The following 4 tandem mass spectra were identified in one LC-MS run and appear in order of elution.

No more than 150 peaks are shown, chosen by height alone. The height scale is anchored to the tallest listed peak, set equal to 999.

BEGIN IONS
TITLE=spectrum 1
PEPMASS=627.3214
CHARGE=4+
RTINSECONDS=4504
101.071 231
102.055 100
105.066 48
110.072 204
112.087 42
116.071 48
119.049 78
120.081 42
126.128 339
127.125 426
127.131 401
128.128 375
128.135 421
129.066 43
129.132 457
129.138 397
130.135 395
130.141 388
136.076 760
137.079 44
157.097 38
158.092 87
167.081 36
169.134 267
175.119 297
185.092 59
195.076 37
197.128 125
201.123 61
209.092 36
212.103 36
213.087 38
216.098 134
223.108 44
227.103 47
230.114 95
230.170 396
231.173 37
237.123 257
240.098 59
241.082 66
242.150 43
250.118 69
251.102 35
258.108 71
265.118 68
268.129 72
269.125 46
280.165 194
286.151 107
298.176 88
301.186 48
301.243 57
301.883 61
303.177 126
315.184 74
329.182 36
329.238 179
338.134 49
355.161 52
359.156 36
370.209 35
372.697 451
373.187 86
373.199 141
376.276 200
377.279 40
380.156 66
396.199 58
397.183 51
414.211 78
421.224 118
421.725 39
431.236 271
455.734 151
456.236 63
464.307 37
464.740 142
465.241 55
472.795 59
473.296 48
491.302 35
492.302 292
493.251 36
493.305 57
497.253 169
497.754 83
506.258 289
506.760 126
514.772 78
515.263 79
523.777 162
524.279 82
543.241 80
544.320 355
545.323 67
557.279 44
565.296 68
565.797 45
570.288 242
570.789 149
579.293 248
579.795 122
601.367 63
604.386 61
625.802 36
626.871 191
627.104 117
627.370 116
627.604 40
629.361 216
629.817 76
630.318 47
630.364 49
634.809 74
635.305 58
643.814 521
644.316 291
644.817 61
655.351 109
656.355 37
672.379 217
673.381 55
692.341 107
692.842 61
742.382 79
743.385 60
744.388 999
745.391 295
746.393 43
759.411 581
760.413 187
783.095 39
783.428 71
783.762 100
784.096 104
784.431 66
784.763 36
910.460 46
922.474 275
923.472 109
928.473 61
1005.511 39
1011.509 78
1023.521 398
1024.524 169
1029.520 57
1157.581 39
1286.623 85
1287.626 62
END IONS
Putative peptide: (+229.16)-VYHDPSTQEPVTYSQLQQR with an M+1 precursor [99%]
Chemical formula: C107[13C]4H170N29[15N]O36 | Monoisotopic mass: 2504.2499 Da | Cleavages seen: 18 of 18 | Measured neutral mass: 2505.256 Da (M+1 peak) | Stretches of unproven order: none
Fragment ions: 101.071 (imm. Q); 102.055 (imm. E); 110.072 (imm. H); 112.087 (imm. R-NH3); 126.128 (reporter ion); 127.125 (reporter ion); 127.131 (reporter ion); 128.128 (reporter ion); 128.135 (reporter ion); 129.132 (reporter ion); 129.138 (reporter ion); 130.135 (reporter ion); 130.141 (reporter ion); 136.076 (imm. Y); 137.079 (imm. Y M+1); 157.097 (PS-CO internal); 158.092 (y1-NH3); 167.081 (PS-H2O internal); 169.134 (PV-CO internal); 175.119 (y1); 185.092 (PS internal); 197.128 (PV internal); 201.123 (VT internal); 209.092 (EP-H2O internal); 212.103 (TQ-H2O internal); 213.087 (DP internal); 216.098 (SQ internal); 223.108 (YS-CO internal); 227.103 (EP internal); 230.114 (TQ internal); 230.170 (cleaved tag); 231.173 (cleaved tag M+1); 237.123 (TY-CO internal); 240.098 (QE-H2O internal); 242.150 (QL internal); 251.102 (YS internal); 258.108 (QE internal); 265.118 (TY internal); 280.165 (PVT-H2O internal); 286.151 (y2-NH3); 298.176 (PVT internal); 301.243 (a1); 303.177 (y2); 315.184 (b3++); 329.182 (SQL internal); 329.238 (b1); 355.161 (QEP internal); 359.156 (TQE internal); 370.209 (QLQ internal); 372.697 (b4++); 373.199 (b4++ M+1); 414.211 (y3-NH3); 421.224 (b5++); 421.725 (b5++ M+1); 431.236 (y3); 455.734 (b6-H2O++); 456.236 (b6-H2O++ M+1); 464.307 (a2); 464.740 (b6++); 465.241 (b6++ M+1); 492.302 (b2); 493.305 (b2 M+1); 506.258 (b7-H2O++); 506.760 (b7-H2O++ M+1); 515.263 (b7++); 543.241 (PSTQE internal); 544.320 (y4); 545.323 (y4 M+1); 570.288 (b8-H2O++); 570.789 (b8-H2O++ M+1); 579.293 (b8++); 579.795 (b8++ M+1); 601.367 (a3); 629.361 (b3); 630.364 (b3 M+1); 634.809 (b9-H2O++); 635.305 (b9-H2O++ M+1); 643.814 (b9++); 644.316 (b9++ M+1); 644.817 (b9++ M+2); 655.351 (y5-NH3); 656.355 (y5-NH3 M+1); 672.379 (y5); 673.381 (y5 M+1); 692.341 (b10++); 692.842 (b10++ M+1); 742.382 (y6-NH3); 743.385 (y6-NH3 M+1); 744.388 (b4); 745.391 (b4 M+1); 746.393 (b4 M+2); 759.411 (y6); 760.413 (y6 M+1); 910.460 (b6-H2O); 922.474 (y7); 923.472 (y7 M+1); 928.473 (b6); 1005.511 (y8-H2O); 1011.509 (b7-H2O); 1023.521 (y8); 1024.524 (y8 M+1); 1029.520 (b7); 1157.581 (b8); 1286.623 (b9); 1287.626 (b9 M+1)

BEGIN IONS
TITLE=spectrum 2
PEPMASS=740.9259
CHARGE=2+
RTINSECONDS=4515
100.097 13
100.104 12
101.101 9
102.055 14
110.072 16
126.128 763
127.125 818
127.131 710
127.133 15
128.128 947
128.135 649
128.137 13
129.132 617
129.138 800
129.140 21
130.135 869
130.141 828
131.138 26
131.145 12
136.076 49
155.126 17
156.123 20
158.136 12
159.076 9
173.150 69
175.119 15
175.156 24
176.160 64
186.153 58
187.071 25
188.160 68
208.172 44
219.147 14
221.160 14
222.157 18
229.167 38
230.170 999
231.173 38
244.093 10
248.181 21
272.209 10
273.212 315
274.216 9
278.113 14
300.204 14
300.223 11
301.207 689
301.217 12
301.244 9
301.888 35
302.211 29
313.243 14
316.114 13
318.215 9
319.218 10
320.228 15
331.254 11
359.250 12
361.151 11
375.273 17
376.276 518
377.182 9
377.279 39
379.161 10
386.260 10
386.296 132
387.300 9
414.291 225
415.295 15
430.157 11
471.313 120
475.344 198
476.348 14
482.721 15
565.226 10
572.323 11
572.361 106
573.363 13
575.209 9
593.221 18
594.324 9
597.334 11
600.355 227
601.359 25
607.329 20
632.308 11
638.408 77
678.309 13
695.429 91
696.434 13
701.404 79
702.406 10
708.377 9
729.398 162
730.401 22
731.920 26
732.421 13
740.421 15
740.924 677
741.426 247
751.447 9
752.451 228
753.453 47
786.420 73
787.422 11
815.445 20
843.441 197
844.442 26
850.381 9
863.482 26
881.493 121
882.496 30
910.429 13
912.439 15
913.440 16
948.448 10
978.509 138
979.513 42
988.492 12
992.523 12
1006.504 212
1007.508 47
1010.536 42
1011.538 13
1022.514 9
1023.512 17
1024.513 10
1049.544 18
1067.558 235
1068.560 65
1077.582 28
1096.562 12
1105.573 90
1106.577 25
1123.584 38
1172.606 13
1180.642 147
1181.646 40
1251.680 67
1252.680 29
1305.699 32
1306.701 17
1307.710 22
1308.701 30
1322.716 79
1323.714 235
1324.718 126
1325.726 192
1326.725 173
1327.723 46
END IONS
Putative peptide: (+229.16)-AIGEEGGYVK(+229.16) [99%]
Chemical formula: C61[13C]8H111N13[15N]2O20 | Monoisotopic mass: 1479.8339 Da | Precursor mass error: +2.3 ppm | Cleavages seen: 9 of 9 | Measured neutral mass: 1479.837 Da | Stretches of unproven order: none
Fragment ions: 102.055 (imm. E); 126.128 (reporter ion); 127.125 (reporter ion); 127.131 (reporter ion); 127.133 (reporter ion); 128.128 (reporter ion); 128.135 (reporter ion); 128.137 (reporter ion); 129.132 (reporter ion); 129.138 (reporter ion); 129.140 (reporter ion); 130.135 (reporter ion); 130.141 (reporter ion); 131.138 (reporter ion); 131.145 (reporter ion); 136.076 (imm. Y); 159.076 (GE-CO internal); 187.071 (GE internal); 230.170 (cleaved tag); 231.173 (cleaved tag M+1); 244.093 (EGG internal); 273.212 (a1); 274.216 (a1 M+1); 278.113 (GGY internal); 301.207 (b1); 316.114 (GEE internal); 359.250 (y1-NH3); 376.276 (y1); 377.182 (GGYV internal); 377.279 (y1 M+1); 386.296 (a2); 387.300 (a2 M+1); 414.291 (b2); 415.295 (b2 M+1); 471.313 (b3); 475.344 (y2); 476.348 (y2 M+1); 572.361 (a4); 573.363 (a4 M+1); 600.355 (b4); 601.359 (b4 M+1); 638.408 (y3); 695.429 (y4); 696.434 (y4 M+1); 701.404 (a5); 702.406 (a5 M+1); 729.398 (b5); 730.401 (b5 M+1); 731.920 (precursor-H2O++); 732.421 (precursor-H2O++ M+1); 740.924 (precursor++); 741.426 (precursor++ M+1); 752.451 (y5); 753.453 (y5 M+1); 786.420 (b6); 787.422 (b6 M+1); 815.445 (a7); 843.441 (b7); 844.442 (b7 M+1); 863.482 (y6-H2O); 881.493 (y6); 882.496 (y6 M+1); 978.509 (a8); 979.513 (a8 M+1); 988.492 (b8-H2O); 992.523 (y7-H2O); 1006.504 (b8); 1007.508 (b8 M+1); 1010.536 (y7); 1011.538 (y7 M+1); 1049.544 (y8-H2O); 1067.558 (y8); 1068.560 (y8 M+1); 1077.582 (a9); 1105.573 (b9); 1106.577 (b9 M+1); 1180.642 (y9); 1181.646 (y9 M+1)

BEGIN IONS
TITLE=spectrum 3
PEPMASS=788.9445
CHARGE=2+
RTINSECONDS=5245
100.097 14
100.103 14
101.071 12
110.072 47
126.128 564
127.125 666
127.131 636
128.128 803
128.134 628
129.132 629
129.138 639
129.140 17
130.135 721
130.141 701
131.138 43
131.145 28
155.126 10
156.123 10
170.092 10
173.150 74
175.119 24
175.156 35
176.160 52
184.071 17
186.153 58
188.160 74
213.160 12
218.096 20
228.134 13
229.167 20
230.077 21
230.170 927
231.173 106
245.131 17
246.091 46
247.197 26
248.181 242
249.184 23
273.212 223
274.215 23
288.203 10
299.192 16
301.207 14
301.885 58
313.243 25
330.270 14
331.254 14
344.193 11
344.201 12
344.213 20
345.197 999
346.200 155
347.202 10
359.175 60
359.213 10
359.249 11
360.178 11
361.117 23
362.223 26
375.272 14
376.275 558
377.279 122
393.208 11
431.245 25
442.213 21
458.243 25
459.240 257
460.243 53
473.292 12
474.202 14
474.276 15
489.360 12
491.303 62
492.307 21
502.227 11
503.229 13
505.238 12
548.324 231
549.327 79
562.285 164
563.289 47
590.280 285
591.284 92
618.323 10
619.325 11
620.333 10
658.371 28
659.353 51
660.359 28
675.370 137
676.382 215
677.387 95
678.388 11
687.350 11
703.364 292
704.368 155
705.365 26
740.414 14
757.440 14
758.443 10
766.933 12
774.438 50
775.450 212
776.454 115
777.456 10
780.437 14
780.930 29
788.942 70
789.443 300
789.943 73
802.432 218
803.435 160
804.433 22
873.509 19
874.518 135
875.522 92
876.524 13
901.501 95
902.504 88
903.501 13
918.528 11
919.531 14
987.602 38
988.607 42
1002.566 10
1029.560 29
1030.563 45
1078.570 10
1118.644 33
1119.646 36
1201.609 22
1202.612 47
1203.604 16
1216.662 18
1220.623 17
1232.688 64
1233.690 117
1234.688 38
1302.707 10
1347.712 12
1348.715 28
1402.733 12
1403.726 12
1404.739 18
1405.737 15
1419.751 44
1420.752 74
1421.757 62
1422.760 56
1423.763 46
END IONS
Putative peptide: (+229.16)-N(+0.98)NMIVVQGDK(+229.16) [98%]
Chemical formula: C62[13C]8H119N15[15N]2O21S | Monoisotopic mass: 1575.8696 Da | Precursor mass error: +3.1 ppm | Cleavages seen: 9 of 9 | Measured neutral mass: 1575.874 Da | Stretches of unproven order: none
Fragment ions: 101.071 (imm. Q); 126.128 (reporter ion); 127.125 (reporter ion); 127.131 (reporter ion); 128.128 (reporter ion); 128.134 (reporter ion); 129.132 (reporter ion); 129.138 (reporter ion); 129.140 (reporter ion); 130.135 (reporter ion); 130.141 (reporter ion); 131.138 (reporter ion); 131.145 (reporter ion); 213.160 (IV internal); 218.096 (NM-CO internal); 228.134 (VQ internal); 230.170 (cleaved tag); 231.173 (cleaved tag M+1); 245.131 (MI internal); 246.091 (NM internal); 344.201 (MIV internal); 345.197 (b1); 346.200 (b1 M+1); 347.202 (b1 M+2); 359.175 (NMI internal); 359.249 (y1-NH3); 360.178 (NMI internal M+1); 376.275 (y1); 377.279 (y1 M+1); 431.245 (a2); 442.213 (b2-NH3); 458.243 (NMIV internal); 459.240 (b2); 460.243 (b2 M+1); 473.292 (y2-H2O); 474.276 (y2-NH3); 491.303 (y2); 492.307 (y2 M+1); 548.324 (y3); 549.327 (y3 M+1); 562.285 (a3); 563.289 (a3 M+1); 590.280 (b3); 591.284 (b3 M+1); 658.371 (y4-H2O); 659.353 (y4-NH3); 660.359 (y4-NH3 M+1); 675.370 (a4); 676.382 (y4); 677.387 (y4 M+1); 678.388 (y4 M+2); 703.364 (b4); 704.368 (b4 M+1); 705.365 (b4 M+2); 757.440 (y5-H2O); 758.443 (y5-H2O M+1); 774.438 (a5); 775.450 (y5); 776.454 (y5 M+1); 777.456 (y5 M+2); 788.942 (precursor++); 802.432 (b5); 803.435 (b5 M+1); 804.433 (b5 M+2); 873.509 (a6); 874.518 (y6); 875.522 (y6 M+1); 876.524 (y6 M+2); 901.501 (b6); 902.504 (b6 M+1); 903.501 (b6 M+2); 987.602 (y7); 988.607 (y7 M+1); 1029.560 (b7); 1118.644 (y8); 1119.646 (y8 M+1); 1201.609 (b9); 1232.688 (y9)

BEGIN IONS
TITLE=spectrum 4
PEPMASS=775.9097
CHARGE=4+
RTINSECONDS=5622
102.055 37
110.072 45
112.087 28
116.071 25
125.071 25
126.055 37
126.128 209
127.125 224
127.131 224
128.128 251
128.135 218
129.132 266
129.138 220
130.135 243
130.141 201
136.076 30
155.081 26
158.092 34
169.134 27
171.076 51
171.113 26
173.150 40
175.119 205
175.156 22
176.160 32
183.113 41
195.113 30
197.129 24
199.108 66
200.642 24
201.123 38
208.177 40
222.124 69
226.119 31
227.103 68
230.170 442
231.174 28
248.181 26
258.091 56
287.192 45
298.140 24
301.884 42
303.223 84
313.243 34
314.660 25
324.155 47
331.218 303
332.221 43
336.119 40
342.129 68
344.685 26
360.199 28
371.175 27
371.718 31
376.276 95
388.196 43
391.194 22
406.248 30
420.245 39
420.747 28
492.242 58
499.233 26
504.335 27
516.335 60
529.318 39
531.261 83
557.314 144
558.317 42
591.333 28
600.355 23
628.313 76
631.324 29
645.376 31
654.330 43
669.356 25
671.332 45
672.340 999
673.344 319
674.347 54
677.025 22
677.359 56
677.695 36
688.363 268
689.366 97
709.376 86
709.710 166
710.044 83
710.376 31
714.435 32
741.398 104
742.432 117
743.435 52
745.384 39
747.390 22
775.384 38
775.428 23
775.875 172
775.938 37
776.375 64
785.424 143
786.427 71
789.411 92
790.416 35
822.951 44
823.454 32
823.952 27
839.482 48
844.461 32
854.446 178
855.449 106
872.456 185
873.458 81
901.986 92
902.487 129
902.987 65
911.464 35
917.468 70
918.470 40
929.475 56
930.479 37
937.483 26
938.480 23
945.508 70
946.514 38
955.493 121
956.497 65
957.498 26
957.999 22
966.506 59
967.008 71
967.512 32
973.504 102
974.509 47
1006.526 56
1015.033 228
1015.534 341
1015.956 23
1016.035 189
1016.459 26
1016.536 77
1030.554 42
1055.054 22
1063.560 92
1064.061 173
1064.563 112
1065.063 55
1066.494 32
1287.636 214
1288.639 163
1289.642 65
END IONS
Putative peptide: (+229.16)-TPEDISTPPEGTK(+229.16)PC(+57.02)LQTPVTSER with an M+2 precursor [99%]
Chemical formula: C127[13C]8H222N32[15N]2O46S | Monoisotopic mass: 3097.6007 Da | Cleavages seen: 18 of 23 | Measured neutral mass: 3099.610 Da (M+2 peak) | Stretches of unproven order: P2-E3, G11-T12, P14-C15, P19-V20, S22-E23
Fragment ions: 102.055 (imm. E); 112.087 (imm. R-NH3); 126.128 (reporter ion); 127.125 (reporter ion); 127.131 (reporter ion); 128.128 (reporter ion); 128.135 (reporter ion); 129.132 (reporter ion); 129.138 (reporter ion); 130.135 (reporter ion); 130.141 (reporter ion); 158.092 (y1-NH3); 169.134 (PV-CO internal); 171.113 (TP-CO internal); 175.119 (y1); 183.113 (IS-H2O internal); 195.113 (PP internal); 197.129 (PV internal); 199.108 (TP internal); 201.123 (IS internal); 227.103 (PE internal); 230.170 (cleaved tag); 231.174 (cleaved tag M+1); 258.091 (PC(+57.02) internal); 303.223 (a1); 324.155 (PPE internal); 331.218 (b1); 332.221 (b1 M+1); 342.129 (PED internal); 344.685 (y6++); 371.175 (PC(+57.02)L internal); 391.194 (y3); 492.242 (y4); 499.233 (PC(+57.02)LQ internal); 516.335 (GTK(+229.16) internal); 529.318 (a3); 557.314 (b3); 558.317 (b3 M+1); 645.376 (EGTK(+229.16) internal); 654.330 (b4-H2O); 671.332 (y6-NH3); 672.340 (b4); 673.344 (b4 M+1); 674.347 (b4 M+2); 677.025 (y16+++); 677.359 (y16+++ M+1); 677.695 (y16+++ M+2); 688.363 (y6); 689.366 (y6 M+1); 709.376 (y17+++); 709.710 (y17+++ M+1); 710.044 (y17+++ M+2); 710.376 (y17+++ M+3); 742.432 (PEGTK(+229.16) internal); 743.435 (PEGTK(+229.16) internal M+1); 785.424 (b5); 786.427 (b5 M+1); 789.411 (y7); 790.416 (y7 M+1); 822.951 (y12++); 823.454 (y12++ M+1); 823.952 (y12++ M+2); 839.482 (PPEGTK(+229.16) internal); 844.461 (a6); 854.446 (b6-H2O); 855.449 (b6-H2O M+1); 872.456 (b6); 873.458 (b6 M+1); 901.986 (y14++); 902.487 (y14++ M+1); 902.987 (y14++ M+2); 917.468 (y8); 918.470 (y8 M+1); 945.508 (a7); 946.514 (a7 M+1); 955.493 (b7-H2O); 956.497 (b7-H2O M+1); 957.498 (b7-H2O M+2); 966.506 (y15++); 967.008 (y15++ M+1); 967.512 (y15++ M+2); 973.504 (b7); 974.509 (b7 M+1); 1006.526 (y16-NH3++); 1015.033 (y16++); 1015.534 (y16++ M+1); 1016.035 (y16++ M+2); 1016.536 (y16++ M+3); 1030.554 (y9); 1055.054 (y17-NH3++); 1063.560 (y17++); 1064.061 (y17++ M+1); 1064.563 (y17++ M+2); 1065.063 (y17++ M+3); 1287.636 (y11); 1288.639 (y11 M+1); 1289.642 (y11 M+2)

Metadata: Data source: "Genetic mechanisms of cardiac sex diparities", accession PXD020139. The sample was prepared from Mus musculus. Conditions of this sample: material: heart; mixed conditions: sexes and strains or genotypes in one TMT set; fraction: 3. Digested with trypsin. The spectra come from Q Exactive HF, and fragmentation was by HCD.